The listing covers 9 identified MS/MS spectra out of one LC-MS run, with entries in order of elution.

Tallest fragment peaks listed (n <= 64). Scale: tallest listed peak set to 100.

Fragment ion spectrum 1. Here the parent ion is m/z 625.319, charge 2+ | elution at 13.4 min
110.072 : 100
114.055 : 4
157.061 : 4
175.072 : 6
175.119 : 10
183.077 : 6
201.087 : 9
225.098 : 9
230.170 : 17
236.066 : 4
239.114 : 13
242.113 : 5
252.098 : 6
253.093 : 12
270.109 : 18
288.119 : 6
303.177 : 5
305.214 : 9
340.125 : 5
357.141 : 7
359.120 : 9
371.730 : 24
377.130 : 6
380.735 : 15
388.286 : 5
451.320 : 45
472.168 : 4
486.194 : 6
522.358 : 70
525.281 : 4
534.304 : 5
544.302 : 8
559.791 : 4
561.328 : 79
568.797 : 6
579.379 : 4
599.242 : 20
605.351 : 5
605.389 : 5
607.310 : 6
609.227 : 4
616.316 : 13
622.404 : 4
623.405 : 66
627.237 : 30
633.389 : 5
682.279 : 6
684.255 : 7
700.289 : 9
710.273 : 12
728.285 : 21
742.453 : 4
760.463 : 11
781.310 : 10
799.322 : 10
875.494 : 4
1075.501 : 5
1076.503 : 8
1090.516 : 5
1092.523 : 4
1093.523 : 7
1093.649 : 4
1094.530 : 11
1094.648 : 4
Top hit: (ac)-ASSSDHTAK(tmtpro) (firm, 99%)
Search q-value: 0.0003
Ion assignments: immonium H 110.072, b1 114.055, int SS-H2O 157.061, int SS 175.072, b2-H2O 183.077, b2 201.087, int DH-CO 225.098, int HT 239.114, int DH 253.093, b3-H2O 270.109, b3 288.119, intact tag 305.214, int SDH 340.125, b4-H2O 357.141, y4-H2O++ 371.730, int SSSD 377.130, y4++ 380.735, y1 451.320, b5-H2O 472.168, y2 522.358, y7++ 525.281, y8-H2O++ 559.791, y8++ 568.797, a6 599.242, y3-H2O 605.389, b6-H2O 609.227, p-H2O++ 616.316, y3 623.405, b6 627.237, a7 700.289, b7-H2O 710.273, b7 728.285, y4-H2O 742.453, y4 760.463, b8-H2O 781.310, b8 799.322, y5 875.494

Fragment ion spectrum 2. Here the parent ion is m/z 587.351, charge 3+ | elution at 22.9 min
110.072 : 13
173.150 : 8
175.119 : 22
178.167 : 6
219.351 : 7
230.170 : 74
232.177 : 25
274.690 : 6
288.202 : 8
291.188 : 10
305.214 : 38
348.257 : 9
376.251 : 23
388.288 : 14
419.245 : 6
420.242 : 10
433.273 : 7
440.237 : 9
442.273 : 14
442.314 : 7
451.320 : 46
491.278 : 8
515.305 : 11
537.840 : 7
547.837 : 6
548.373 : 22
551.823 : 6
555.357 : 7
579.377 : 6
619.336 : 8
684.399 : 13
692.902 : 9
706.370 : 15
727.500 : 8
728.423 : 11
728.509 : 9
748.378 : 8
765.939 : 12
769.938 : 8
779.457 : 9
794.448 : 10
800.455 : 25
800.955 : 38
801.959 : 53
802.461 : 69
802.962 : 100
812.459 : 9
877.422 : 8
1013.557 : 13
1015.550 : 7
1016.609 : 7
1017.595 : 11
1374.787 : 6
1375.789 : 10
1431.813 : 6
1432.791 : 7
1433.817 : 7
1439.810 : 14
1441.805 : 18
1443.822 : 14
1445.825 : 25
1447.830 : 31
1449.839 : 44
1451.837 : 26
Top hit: (tmtpro)-AGGEEEK(tmtpro)K(tmtpro) (good, 90%)
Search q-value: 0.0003
Ion assignments: intact tag 305.214, a1 348.257, b1 376.251, b2 433.273, y2++ 442.314, y1 451.320, b4 619.336, y7++ 692.902, b5 748.378, b6 877.422

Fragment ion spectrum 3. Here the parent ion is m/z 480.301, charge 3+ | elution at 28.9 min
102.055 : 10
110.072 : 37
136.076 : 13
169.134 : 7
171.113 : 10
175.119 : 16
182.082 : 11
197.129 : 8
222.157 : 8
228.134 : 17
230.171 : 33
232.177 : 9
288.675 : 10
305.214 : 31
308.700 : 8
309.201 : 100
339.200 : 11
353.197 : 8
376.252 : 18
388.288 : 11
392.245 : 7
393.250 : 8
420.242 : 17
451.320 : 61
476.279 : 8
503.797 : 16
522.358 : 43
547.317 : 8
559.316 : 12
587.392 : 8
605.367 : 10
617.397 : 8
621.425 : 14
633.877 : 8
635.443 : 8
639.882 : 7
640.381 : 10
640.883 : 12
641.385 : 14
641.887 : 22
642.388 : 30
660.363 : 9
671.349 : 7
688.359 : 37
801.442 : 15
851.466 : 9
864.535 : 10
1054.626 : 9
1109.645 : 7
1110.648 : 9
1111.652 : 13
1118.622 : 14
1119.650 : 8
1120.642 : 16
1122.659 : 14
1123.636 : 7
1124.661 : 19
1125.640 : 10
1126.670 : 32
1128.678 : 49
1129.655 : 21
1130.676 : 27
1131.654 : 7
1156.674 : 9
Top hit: (tmtpro)-DREIVAK(tmtpro) (firm, 99%)
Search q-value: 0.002
Ion assignments: immonium E 102.055, b2++ 288.675, intact tag 305.214, b3++ 353.197, a1 392.245, b1 420.242, y1 451.320, y2 522.358, b2-NH3 559.316, y3 621.425, b3-NH3 688.359, b4-NH3 801.442

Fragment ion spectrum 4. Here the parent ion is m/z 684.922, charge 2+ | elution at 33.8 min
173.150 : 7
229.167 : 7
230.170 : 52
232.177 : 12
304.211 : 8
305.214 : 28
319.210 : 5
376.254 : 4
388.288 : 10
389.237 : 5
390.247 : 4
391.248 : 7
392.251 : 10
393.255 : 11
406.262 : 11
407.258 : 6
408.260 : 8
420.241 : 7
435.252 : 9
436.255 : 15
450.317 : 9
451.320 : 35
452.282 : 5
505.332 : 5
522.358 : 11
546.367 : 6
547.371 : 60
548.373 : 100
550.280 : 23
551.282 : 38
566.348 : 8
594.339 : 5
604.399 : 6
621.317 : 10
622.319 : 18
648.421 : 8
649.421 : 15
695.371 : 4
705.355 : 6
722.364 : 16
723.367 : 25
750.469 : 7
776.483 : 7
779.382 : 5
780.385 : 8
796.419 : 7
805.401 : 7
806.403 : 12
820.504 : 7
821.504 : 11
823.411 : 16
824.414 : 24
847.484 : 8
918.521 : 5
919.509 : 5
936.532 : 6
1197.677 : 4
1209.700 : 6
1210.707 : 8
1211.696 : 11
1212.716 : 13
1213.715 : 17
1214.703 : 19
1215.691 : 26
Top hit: (tmtpro)-TVVQDAK(tmtpro) (good, 90%)
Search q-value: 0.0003
Ion assignments: intact tag 305.214, b1 406.262, y1 451.320, b2 505.332, y2 522.358, b3 604.399, b5 847.484, b6 918.521

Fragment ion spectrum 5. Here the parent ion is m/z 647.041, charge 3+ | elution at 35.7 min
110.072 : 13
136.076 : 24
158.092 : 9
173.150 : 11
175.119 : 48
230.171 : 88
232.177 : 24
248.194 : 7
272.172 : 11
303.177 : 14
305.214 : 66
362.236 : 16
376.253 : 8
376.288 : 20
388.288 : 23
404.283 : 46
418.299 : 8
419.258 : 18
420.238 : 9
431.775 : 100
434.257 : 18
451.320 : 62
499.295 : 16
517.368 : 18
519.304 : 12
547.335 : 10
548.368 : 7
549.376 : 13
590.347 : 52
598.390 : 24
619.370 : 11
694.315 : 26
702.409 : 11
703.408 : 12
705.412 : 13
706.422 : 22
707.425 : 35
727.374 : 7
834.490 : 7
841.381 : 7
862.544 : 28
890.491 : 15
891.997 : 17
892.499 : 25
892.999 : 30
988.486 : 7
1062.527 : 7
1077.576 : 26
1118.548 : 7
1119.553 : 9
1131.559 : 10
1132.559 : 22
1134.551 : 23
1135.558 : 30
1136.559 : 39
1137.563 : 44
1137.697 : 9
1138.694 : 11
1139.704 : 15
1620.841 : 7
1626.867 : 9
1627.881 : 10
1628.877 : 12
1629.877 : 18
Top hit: (tmtpro)-VLSTEQDPSAK(tmtpro)R (good, 90%)
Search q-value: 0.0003
Ion assignments: y1-NH3 158.092, y1 175.119, intact tag 305.214, a1 376.288, b1 404.283, y5++ 431.775, b2 517.368, b5 834.490, y5 862.544, b7 1077.576

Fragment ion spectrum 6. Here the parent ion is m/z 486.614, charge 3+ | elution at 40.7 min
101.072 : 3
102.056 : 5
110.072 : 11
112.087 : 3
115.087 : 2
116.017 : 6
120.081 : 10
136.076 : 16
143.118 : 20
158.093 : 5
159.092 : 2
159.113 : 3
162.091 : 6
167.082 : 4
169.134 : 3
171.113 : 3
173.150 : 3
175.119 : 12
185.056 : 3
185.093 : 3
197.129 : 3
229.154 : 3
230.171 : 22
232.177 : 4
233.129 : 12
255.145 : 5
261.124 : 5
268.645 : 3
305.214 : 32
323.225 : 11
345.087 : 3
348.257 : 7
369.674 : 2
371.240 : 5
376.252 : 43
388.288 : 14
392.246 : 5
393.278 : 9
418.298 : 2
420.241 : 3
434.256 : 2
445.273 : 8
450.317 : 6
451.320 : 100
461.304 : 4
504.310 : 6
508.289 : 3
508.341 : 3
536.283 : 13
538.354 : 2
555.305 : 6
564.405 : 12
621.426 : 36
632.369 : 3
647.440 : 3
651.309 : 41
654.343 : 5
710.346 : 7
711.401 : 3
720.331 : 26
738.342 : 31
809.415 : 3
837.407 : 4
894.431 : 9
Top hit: (tmtpro)-AC(cam)DSVGIK(tmtpro) (firm, 99%)
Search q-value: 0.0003
Ion assignments: int GI-CO 143.118, int GI 171.113, intact tag 305.214, a1 348.257, b1 376.252, y1 451.320, a2 508.289, b2 536.283, y2 564.405, y3 621.426, b3 651.309, a4 710.346, b4-H2O 720.331, b4 738.342, a5 809.415, b5 837.407, b6 894.431

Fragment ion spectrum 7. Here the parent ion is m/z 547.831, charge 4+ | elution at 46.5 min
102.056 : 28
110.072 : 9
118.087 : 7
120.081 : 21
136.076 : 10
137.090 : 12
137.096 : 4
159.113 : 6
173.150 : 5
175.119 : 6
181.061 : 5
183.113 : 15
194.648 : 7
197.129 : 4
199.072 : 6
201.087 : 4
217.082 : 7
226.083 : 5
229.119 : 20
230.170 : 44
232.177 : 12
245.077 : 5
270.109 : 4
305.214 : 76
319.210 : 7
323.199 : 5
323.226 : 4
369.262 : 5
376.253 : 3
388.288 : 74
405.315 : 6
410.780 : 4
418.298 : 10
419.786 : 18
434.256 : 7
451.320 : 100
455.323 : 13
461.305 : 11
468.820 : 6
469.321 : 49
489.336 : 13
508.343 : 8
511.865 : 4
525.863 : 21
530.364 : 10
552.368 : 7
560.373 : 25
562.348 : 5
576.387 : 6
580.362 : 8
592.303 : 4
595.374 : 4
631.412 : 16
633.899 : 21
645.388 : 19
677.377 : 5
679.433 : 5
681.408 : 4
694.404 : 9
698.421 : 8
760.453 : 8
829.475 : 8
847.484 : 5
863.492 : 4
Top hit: (tmtpro)-K(tmtpro)TVITDENK(tmtpro)EV (firm, 99%)
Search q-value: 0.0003
Ion assignments: immonium E 102.056, y1 118.087, y2-H2O 229.119, intact tag 305.214, b1++ 369.262, b2-H2O++ 410.780, b2++ 419.786, b3++ 469.321, b4++ 525.863, b5++ 576.387, b6++ 633.899, y3 679.433, b7++ 698.421

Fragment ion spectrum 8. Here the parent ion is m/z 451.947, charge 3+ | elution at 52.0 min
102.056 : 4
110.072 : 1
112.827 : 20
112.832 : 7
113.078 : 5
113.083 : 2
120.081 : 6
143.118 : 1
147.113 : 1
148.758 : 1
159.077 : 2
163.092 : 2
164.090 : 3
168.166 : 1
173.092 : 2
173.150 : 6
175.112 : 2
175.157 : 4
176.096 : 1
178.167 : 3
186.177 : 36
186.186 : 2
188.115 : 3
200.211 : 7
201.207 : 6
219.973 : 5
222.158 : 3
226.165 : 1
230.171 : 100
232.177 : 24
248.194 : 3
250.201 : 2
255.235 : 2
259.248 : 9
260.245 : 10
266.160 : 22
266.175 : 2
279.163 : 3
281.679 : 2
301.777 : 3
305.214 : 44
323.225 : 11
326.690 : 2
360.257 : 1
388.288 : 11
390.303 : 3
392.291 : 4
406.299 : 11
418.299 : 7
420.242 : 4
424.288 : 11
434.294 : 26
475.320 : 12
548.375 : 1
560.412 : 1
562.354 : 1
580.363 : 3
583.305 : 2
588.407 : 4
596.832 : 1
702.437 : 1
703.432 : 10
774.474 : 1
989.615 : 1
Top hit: (tmtpro)-LGLDAEK(tmtpro) (good, 90%)
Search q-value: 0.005
Ion assignments: immonium E 102.056, y1++ 226.165, y2-H2O++ 281.679, intact tag 305.214, a1 390.303, b1 418.299, y1-NH3 434.294, b2 475.320, a3 560.412, y2-H2O 562.354, y2 580.363, b3 588.407, b4 703.432, b5 774.474

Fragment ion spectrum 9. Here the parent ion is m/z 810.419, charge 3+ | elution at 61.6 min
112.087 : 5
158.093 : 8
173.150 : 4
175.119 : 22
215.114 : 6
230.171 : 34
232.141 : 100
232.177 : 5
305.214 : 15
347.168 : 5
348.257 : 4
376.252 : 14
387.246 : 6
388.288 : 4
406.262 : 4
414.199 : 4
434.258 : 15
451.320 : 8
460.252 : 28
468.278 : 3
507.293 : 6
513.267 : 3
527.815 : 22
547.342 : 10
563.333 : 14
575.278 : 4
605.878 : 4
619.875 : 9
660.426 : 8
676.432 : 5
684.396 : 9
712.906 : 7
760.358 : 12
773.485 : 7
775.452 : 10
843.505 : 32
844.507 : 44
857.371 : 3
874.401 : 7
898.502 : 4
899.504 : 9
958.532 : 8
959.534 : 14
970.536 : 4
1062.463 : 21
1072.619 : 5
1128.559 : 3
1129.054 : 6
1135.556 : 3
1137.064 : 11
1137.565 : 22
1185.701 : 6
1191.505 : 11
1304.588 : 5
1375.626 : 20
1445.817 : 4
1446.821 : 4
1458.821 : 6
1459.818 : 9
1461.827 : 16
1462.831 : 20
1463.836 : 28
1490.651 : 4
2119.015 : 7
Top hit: (tmtpro)-AMK(tmtpro)DAIEGMNGQDLDGR (firm, 99%)
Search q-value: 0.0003
Ion assignments: immonium R-NH3 112.087, y1-NH3 158.093, y1 175.119, y2-NH3 215.114, y2 232.141, intact tag 305.214, y3 347.168, a1 348.257, b1 376.252, int GQDL 414.199, y4 460.252, b2 507.293, b4++ 527.815, b5++ 563.333, y5 575.278, b6++ 619.875, b7++ 684.396, b8++ 712.906, y7 760.358, y8-NH3 857.371, y8 874.401, y10 1062.463, y11 1191.505, y12 1304.588, y13 1375.626, y14 1490.651

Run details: The biological source of the sample is Arabidopsis thaliana. Conditions of this sample: material: seedlings; medium: MS solid medium. The proteins underwent trypsin digestion. MS/MS on Q Exactive HF, fragmentation by HCD.